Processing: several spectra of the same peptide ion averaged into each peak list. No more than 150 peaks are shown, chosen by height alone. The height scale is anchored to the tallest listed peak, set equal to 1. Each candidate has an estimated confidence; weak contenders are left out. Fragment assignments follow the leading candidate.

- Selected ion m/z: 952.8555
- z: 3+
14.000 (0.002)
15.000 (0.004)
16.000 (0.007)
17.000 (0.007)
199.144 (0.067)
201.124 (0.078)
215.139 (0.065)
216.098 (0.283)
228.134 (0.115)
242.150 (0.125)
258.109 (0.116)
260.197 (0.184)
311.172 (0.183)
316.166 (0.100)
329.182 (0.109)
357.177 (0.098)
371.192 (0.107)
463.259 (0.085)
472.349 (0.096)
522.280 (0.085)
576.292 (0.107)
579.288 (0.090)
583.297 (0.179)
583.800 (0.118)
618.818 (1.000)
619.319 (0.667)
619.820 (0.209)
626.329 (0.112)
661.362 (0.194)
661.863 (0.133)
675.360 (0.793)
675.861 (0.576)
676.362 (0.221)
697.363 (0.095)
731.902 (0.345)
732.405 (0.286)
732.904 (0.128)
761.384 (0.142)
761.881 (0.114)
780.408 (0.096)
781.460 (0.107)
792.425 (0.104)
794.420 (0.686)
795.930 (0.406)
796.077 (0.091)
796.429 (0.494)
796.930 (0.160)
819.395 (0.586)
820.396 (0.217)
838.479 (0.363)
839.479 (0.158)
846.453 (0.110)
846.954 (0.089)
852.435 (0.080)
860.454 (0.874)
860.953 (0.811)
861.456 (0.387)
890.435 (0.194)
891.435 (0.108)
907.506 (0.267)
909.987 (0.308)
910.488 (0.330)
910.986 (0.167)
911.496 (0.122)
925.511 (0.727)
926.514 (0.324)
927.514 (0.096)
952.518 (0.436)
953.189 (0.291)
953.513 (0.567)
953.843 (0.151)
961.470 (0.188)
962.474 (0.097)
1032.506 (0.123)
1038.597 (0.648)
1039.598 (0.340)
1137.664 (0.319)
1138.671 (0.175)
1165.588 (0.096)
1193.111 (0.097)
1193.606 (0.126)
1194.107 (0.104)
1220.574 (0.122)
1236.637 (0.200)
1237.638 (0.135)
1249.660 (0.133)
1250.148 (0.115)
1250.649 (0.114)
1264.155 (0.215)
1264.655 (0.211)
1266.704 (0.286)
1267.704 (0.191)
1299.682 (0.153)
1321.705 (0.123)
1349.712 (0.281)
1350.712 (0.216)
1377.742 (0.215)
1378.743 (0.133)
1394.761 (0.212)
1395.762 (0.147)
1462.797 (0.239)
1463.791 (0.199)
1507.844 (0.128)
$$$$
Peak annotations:
y2 260.197
y4 472.349
y7 781.460
y8 838.479
y9 925.511
y9++ 463.259
y10 1038.597
y11 1137.664
y12 1266.704
y13 1394.761
y14 1507.844
b2 199.144
b4 522.280
b6 792.425
b9 1165.588
b9++ 583.297
b10 1236.637
b10++ 618.818
b11 1349.712
b11++ 675.360
b12 1462.797
b12++ 731.902
b13++ 795.930
b14++ 860.454
b15++ 909.987
b21++ 1193.111
b22++ 1249.660
y9-H2O 907.506
y13-NH3 1377.742
a11 1321.705
int IS 201.124
int IQ 242.150
int QE 258.109
int QEV 357.177
int IQE 371.192
b9++ 13C 583.800
b10++ 13C 619.319
b10++ 13C2 619.820
b11++ 13C 675.861
b11++ 13C2 676.362
b12++ 13C 732.405
b12++ 13C2 732.904
b13++ 13C 796.429
b13++ 13C2 796.930
y8 13C 839.479
b14++ 13C 860.953
b14++ 13C2 861.456
b15++ 13C 910.488
b15++ 13C2 910.986
b15++ 13C3 911.496
y9 13C 926.514
y9 13C2 927.514
y10 13C 1039.598
y11 13C 1138.671
b21++ 13C 1193.606
b21++ 13C2 1194.107
b10 13C 1237.638
b22++ 13C 1250.148
b22++ 13C2 1250.649
y12 13C 1267.704
b11 13C 1350.712
y13-NH3 13C 1378.743
y13 13C 1395.762
b12 13C 1463.791
Proposed peptide: VVWHNRPFEAIIQEVISGGHDLVLK (99%)
Modifications: none | Elemental formula: C132H206N36O35 | Backbone bonds with an ion: 16 of 24 | Source protein: Universal stress protein E (uspE, P0AAC0) | Position in protein: 90-114 | Stretches of unproven order: W3-H4, N5-R6, P7-E9, G19-D21, L24-K25

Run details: The sample was obtained from Escherichia coli. Method used for fragmentation: HCD.